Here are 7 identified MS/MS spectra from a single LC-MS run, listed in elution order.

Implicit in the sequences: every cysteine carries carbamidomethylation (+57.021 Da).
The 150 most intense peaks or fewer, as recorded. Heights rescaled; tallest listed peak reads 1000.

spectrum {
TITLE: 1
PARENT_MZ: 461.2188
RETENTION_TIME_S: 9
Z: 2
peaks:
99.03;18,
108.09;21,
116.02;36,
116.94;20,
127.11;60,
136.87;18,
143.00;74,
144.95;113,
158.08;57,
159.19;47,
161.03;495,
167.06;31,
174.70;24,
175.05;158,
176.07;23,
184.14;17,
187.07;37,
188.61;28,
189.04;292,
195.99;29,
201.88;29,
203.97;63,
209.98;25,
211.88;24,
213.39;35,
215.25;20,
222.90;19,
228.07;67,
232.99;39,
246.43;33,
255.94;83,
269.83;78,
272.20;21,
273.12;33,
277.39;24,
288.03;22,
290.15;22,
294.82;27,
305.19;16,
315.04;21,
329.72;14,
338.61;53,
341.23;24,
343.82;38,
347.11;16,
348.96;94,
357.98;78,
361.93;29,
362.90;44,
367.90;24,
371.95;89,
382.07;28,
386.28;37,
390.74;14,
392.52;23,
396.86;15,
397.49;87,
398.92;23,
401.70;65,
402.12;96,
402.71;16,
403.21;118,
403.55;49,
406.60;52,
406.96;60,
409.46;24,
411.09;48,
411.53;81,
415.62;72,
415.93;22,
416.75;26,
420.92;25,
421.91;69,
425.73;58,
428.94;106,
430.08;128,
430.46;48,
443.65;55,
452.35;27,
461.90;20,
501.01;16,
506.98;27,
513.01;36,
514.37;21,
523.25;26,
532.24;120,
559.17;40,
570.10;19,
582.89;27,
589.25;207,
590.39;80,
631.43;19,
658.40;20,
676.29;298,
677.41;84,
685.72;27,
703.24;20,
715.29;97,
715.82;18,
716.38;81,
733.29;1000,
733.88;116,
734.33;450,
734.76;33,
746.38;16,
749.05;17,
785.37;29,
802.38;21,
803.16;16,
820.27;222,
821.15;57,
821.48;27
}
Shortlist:
1) TSGSGELDR	near certain
Molecular formula: C35H60N12O17
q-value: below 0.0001
Explained peaks: y1-NH3 158.08; a2 161.03; y1 175.05; b2 189.04; b3-H2O 228.07; y2-NH3 273.12; y2 290.15; b4-H2O 315.04; y3 403.21; y4 532.24; y5 589.25; y5 13C 590.39; y6 676.29; y6 13C 677.41; y7-H2O 715.29; y7 733.29; y8-H2O 802.38; y8 820.27; y8 13C 821.15

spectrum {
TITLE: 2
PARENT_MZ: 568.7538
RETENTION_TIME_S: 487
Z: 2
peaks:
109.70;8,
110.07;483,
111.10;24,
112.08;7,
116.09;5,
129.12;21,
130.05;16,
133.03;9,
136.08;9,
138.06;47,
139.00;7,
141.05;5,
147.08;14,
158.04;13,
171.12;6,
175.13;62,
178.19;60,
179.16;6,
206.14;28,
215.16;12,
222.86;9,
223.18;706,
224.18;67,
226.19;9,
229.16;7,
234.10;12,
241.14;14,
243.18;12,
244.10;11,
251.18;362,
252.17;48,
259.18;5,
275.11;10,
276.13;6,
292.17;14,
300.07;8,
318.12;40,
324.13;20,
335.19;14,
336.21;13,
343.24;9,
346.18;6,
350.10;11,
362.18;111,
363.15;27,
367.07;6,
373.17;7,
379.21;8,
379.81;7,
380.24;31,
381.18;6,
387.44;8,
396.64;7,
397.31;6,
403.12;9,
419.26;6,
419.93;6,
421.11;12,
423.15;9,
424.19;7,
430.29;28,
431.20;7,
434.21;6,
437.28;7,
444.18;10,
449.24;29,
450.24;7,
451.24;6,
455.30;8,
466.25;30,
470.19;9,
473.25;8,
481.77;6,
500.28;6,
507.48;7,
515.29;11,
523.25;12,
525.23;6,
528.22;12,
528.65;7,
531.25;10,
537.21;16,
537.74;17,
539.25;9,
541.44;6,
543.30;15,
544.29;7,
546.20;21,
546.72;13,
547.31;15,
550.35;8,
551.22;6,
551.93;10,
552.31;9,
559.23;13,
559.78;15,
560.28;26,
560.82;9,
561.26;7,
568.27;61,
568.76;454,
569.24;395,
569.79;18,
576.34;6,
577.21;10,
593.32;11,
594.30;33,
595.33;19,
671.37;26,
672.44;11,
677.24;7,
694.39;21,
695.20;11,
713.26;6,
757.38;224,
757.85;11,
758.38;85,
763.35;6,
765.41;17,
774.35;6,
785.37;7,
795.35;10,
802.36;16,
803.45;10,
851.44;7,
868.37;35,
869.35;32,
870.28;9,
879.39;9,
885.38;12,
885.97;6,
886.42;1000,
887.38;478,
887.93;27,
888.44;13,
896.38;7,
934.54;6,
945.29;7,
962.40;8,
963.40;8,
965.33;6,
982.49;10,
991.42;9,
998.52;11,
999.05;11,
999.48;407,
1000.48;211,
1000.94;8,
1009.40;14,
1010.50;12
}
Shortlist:
1) HIEYQMCR	near certain
Molecular formula: C47H73N15O14S2
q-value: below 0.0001
Explained peaks: y1 175.13; a2 223.18; b2 251.18; y2-NH3 318.12; b3-H2O 362.18; b3-H2O 13C 363.15; b3 380.24; b3 13C 381.18; y3-NH3 449.24; y3-NH3 13C 450.24; y3 466.25; y4 594.30; b5 671.37; b5 13C 672.44; y5 757.38; y6-H2O 868.37; y6 886.42; y6 13C 887.38; y7 999.48; y7 13C 1000.48

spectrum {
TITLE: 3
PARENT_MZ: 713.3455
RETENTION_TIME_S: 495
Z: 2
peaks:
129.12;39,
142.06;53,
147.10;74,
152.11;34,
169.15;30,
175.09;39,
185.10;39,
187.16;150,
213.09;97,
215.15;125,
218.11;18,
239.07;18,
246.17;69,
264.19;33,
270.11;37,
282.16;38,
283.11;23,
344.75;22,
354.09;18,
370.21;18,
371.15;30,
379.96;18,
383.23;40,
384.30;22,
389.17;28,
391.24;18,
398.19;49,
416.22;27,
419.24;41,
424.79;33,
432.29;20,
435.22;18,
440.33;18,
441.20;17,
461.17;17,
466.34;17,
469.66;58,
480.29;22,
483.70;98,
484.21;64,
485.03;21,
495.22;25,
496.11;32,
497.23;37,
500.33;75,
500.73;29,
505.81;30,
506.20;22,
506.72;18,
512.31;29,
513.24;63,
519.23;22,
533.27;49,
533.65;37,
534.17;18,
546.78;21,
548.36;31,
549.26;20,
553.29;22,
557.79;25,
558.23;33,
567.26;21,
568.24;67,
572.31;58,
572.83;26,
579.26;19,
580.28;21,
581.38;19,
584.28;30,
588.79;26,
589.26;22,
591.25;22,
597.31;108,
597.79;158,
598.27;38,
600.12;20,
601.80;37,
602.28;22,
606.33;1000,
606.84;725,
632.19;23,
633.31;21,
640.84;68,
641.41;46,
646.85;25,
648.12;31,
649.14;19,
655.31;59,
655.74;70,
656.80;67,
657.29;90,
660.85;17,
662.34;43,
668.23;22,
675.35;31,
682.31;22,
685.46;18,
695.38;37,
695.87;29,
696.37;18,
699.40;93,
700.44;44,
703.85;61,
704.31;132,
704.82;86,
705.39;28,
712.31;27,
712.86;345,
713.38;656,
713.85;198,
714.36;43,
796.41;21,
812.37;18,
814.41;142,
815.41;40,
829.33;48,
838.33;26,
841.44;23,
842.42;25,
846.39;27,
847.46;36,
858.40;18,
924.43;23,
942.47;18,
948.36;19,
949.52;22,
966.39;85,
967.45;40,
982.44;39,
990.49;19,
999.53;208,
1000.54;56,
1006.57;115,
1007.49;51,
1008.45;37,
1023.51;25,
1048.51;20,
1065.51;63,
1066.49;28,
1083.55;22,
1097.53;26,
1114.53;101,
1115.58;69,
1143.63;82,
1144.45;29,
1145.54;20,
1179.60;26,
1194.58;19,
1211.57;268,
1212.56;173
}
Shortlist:
1) LTPDGQDMANHVK	near certain
Molecular formula: C59H96N18O21S
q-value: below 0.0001
Explained peaks: y1-H2O 129.12; y1 147.10; a2 187.16; b2 215.15; y2 246.17; y3 383.23; y4-NH3 480.29; b5 484.21; b5 13C 485.03; y4 497.23; y5 568.24; y11-H2O++ 597.31; y11++ 606.33; y12++ 657.29; y6-NH3 682.31; y6 699.40; y6 13C 700.44; precursor-H2O++ 704.31; y7-H2O 796.41; y7 814.41; y7 13C 815.41; b8-NH3 841.44; b8 858.40; y8-H2O 924.43; y9-NH3 982.44; y9 999.53; y9 13C 1000.54; y10-NH3 1097.53; y10 1114.53; y10 13C 1115.58; y11 1211.57; y11 13C 1212.56

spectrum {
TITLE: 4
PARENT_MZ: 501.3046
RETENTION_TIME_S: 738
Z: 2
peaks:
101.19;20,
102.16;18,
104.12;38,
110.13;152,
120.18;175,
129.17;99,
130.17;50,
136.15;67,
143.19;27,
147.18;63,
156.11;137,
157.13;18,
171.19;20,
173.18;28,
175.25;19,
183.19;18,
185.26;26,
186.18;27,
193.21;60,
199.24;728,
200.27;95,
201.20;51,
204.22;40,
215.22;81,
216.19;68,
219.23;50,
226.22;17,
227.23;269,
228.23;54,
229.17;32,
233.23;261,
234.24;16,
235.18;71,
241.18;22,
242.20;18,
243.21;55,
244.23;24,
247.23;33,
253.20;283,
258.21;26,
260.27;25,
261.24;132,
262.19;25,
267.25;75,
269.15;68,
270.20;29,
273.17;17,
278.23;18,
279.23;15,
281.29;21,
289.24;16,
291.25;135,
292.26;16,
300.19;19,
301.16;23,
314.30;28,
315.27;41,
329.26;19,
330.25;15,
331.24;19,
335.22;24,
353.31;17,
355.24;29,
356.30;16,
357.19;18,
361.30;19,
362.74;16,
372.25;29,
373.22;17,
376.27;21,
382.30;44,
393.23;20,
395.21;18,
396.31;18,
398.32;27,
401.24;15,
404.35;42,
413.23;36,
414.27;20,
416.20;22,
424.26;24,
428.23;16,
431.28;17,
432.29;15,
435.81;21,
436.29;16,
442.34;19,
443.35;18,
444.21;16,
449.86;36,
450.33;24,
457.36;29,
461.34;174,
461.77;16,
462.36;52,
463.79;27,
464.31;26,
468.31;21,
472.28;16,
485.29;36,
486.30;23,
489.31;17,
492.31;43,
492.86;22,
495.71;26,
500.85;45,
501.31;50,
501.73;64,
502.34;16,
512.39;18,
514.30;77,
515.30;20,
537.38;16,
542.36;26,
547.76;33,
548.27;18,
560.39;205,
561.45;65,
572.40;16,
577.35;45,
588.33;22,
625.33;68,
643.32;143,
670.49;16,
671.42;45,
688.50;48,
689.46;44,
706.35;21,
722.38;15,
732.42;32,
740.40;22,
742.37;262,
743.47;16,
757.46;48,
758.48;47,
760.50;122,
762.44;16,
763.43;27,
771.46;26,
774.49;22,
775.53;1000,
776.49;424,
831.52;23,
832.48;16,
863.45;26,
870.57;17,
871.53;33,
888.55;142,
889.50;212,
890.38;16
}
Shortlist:
1) IISQVGLSGK	near certain
Molecular formula: C44H80N12O14
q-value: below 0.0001
Explained peaks: y1-H2O 129.17; y1 147.18; y2-H2O 186.18; a2 199.24; y2 204.22; b2 227.23; y3 291.25; b3 314.30; y4 404.35; b4-H2O 424.26; y5 461.34; y6-H2O 542.36; y6 560.39; y6 13C 561.45; y7-NH3 671.42; y7 688.50; y8-H2O 757.46; y8 775.53; y8 13C 776.49; y9-NH3 871.53; y9 888.55

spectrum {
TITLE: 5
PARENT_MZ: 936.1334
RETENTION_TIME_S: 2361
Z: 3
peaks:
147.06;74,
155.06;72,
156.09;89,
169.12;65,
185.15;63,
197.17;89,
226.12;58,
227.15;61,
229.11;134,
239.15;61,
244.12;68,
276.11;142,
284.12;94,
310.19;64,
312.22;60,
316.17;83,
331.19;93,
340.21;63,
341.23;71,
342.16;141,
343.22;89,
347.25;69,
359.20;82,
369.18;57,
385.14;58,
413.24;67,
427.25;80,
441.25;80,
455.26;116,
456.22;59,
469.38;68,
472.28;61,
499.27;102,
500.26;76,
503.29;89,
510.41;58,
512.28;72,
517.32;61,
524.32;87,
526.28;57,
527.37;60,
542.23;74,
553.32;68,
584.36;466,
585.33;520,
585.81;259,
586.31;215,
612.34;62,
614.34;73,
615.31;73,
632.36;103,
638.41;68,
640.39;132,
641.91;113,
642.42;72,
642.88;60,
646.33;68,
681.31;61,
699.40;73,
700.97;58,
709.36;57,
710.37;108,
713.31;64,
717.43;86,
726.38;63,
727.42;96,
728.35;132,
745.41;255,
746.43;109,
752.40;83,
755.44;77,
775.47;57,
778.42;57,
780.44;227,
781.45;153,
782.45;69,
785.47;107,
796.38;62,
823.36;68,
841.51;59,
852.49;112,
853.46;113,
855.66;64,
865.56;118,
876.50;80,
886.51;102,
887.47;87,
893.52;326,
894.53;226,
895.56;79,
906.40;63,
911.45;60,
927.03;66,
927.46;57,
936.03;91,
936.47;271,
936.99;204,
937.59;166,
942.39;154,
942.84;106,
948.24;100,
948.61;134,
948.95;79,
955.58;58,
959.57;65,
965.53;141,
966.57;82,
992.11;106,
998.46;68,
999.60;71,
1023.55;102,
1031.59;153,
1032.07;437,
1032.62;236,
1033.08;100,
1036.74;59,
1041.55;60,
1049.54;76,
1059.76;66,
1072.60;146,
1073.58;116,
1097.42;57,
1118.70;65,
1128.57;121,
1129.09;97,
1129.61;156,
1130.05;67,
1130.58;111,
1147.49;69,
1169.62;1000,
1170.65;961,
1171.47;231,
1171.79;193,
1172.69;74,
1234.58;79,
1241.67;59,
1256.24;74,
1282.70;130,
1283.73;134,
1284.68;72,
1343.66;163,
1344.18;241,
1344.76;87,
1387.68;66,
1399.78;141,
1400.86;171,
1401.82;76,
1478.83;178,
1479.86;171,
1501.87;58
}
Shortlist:
1) LDSASDGVPGVSQDPVLPGETFQYSLK	near certain
Molecular formula: C124H192N30O44
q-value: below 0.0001
Explained peaks: y1 147.06; b2 229.11; b3 316.17; y3 347.25; a4 359.20; b4-H2O 369.18; y4 510.41; y10++ 585.33; y5 638.41; y11++ 641.91; b7 646.33; b8-H2O 727.42; b8 745.41; b8 13C 746.43; y6 785.47; y7 886.51; y19++ 1031.59; y9 1072.60; y9 13C 1073.58; y10 1169.62; y11 1282.70; y13 1478.83; y13 13C 1479.86

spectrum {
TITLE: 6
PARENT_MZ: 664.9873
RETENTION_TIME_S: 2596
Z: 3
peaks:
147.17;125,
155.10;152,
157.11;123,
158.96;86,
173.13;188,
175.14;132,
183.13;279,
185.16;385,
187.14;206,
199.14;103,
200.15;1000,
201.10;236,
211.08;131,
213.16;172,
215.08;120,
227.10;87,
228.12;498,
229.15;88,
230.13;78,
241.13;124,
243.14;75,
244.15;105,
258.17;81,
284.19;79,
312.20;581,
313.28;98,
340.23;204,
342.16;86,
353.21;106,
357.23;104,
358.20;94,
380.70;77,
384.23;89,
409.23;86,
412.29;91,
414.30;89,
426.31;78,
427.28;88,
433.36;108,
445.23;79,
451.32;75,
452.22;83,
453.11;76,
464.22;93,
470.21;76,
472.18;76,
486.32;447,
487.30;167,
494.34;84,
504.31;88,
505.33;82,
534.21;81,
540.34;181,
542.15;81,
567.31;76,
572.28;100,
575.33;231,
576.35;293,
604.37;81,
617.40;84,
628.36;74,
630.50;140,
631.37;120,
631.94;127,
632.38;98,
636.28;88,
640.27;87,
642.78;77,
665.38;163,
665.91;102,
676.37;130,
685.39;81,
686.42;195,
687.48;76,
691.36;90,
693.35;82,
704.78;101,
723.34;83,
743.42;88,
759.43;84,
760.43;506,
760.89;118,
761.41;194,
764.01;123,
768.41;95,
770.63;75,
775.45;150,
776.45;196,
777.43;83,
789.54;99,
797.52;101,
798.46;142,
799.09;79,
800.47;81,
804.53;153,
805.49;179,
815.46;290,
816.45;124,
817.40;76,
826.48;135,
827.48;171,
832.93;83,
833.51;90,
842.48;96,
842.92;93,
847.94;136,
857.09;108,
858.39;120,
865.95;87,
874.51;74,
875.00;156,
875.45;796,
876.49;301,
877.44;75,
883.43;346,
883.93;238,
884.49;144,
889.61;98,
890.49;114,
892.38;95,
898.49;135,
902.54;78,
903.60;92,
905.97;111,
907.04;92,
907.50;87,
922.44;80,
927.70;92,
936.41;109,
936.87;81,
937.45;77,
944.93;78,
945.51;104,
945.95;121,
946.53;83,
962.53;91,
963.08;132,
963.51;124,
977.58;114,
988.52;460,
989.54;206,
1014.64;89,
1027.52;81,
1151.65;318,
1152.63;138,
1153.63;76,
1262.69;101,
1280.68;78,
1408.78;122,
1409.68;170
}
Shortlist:
1) NLNGSVEQYIDGYLDHR	near certain
Molecular formula: C86H129N25O30
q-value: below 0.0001
Explained peaks: y1 175.14; a2 200.15; b2 228.12; y2 312.20; b3 342.16; y6++ 380.70; y3-H2O 409.23; y3 427.28; b5 486.32; b5 13C 487.30; y4 540.34; y9++ 576.35; b11++ 617.40; y10++ 640.27; y5-H2O 685.39; y5-NH3 or a7 686.42; y11++ 704.78; y6-NH3 743.42; y6 760.43; y14++ 826.48; b8 842.48; y7-NH3 858.39; y15-H2O++ 874.51; y7 875.45; y7 13C 876.49; y15++ 883.43; y8 988.52; y8 13C 989.54; y9 1151.65; y9 13C 1152.63; y11 1408.78

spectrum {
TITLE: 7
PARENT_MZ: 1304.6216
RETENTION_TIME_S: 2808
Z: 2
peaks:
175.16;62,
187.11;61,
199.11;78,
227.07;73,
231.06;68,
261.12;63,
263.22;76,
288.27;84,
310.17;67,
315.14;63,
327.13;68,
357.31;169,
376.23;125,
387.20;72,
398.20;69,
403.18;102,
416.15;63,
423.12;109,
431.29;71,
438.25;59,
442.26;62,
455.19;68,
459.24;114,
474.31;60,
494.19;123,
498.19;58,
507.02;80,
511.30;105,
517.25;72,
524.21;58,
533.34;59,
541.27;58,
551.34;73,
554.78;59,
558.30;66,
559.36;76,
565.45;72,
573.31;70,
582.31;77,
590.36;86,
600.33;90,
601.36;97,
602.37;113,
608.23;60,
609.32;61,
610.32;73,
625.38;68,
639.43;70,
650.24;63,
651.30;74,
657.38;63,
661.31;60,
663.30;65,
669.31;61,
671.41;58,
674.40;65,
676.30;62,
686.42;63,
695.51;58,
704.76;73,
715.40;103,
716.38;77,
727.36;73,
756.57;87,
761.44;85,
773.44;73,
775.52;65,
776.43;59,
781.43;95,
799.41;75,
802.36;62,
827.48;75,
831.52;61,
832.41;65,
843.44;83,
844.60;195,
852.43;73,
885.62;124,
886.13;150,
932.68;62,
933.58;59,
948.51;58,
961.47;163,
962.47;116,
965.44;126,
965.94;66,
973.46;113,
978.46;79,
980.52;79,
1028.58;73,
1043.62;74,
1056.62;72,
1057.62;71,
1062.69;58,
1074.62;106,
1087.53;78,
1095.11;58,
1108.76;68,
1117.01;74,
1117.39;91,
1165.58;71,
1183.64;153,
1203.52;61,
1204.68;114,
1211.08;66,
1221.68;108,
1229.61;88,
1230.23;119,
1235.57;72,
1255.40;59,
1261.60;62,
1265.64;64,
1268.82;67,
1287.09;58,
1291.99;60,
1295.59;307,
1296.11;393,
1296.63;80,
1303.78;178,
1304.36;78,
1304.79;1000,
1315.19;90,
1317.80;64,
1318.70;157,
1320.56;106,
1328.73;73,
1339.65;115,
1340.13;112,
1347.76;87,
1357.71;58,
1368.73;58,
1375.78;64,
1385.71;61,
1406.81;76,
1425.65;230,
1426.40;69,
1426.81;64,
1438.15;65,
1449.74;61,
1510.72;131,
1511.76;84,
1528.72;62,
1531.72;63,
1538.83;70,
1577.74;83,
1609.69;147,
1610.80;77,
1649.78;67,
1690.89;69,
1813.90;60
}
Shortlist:
1) QPTIAAVNGFALGGGCELAMSCDIR	very likely
Molecular formula: C109H178N32O36S3
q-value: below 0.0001
Explained peaks: y1 175.16; y2 288.27; b3-NH3 310.17; b3 327.13; y3 403.18; b4-NH3 423.12; b5-NH3 494.19; b5 511.30; b6 582.31; y5 650.24; b7-H2O 663.30; y6 781.43; y8 965.44; b12-H2O 1165.58; b12 1183.64; precursor-H2O++ 1295.59; y12 1368.73; y13 1425.65; y14 1538.83; y15 1609.69; y15 13C 1610.80; y17 1813.90

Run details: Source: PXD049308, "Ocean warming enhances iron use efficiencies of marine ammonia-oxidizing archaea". organism=Nitrosopumilus maritimus SCM1. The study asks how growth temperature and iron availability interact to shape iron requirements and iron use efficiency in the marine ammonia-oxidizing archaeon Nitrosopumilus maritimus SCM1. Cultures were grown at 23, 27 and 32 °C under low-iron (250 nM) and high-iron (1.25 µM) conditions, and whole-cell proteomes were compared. Experimental condition: strain: SCM1; material: whole cells; medium: trace metal clean medium with 1 mM ammonia. Peptides were generated by digestion with trypsin. Data acquired on Orbitrap Fusion. The fragment scans are low resolution (about ±0.5 m/z).